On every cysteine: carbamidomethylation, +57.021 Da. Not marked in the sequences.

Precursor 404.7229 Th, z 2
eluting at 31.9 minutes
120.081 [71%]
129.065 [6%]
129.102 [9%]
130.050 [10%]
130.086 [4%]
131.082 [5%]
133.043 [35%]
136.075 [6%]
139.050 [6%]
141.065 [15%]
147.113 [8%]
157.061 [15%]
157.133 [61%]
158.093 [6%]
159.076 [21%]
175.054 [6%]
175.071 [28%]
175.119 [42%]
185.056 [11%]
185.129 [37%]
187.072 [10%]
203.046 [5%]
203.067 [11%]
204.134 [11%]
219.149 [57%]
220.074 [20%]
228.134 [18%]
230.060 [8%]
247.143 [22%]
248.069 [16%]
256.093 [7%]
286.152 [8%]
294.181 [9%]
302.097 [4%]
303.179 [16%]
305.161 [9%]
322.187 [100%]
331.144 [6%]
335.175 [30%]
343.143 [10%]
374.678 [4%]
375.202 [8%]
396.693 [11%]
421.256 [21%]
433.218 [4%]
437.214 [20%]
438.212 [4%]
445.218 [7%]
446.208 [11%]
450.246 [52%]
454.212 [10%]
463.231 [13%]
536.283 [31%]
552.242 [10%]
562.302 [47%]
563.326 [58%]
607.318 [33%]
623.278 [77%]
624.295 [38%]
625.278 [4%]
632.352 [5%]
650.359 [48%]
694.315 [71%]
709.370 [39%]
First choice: VFVQMGK
Posterior probability: 99%
Runners-up: -
Modifications: none | Molecular formula: C37H61N9O9S | Error: -0.1 ppm | Intensity explained: 23% | Cleavages seen: 6 of 6 | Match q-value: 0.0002 | Taxon: Dicentrarchus labrax
Explained peaks:
120.081  F immonium
129.102  y(1)-H2O
130.086  y(1)-NH3
147.113  y(1)
204.134  y(2)
219.149  a(2)
247.143  b(2)
335.175  y(3)
375.202  internal FVQ
446.208  y(4)-NH3
463.231  y(4)
562.302  y(5)
709.370  y(6)
Probable second peptide in the scan: LAADDFR, 2+, precursor 404.20. Ions: y(1) 175.119, b(2) 185.129, y(2) 322.187, y(3) 437.214, y(4) 552.242, y(5) 623.278, y(6) 694.315

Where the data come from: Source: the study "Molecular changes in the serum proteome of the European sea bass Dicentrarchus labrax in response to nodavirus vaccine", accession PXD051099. The sample was obtained from Dicentrarchus labrax. Experimental condition: material: blood serum. Digestion was done with trypsin. Analysis was carried out on Orbitrap Exploris 480.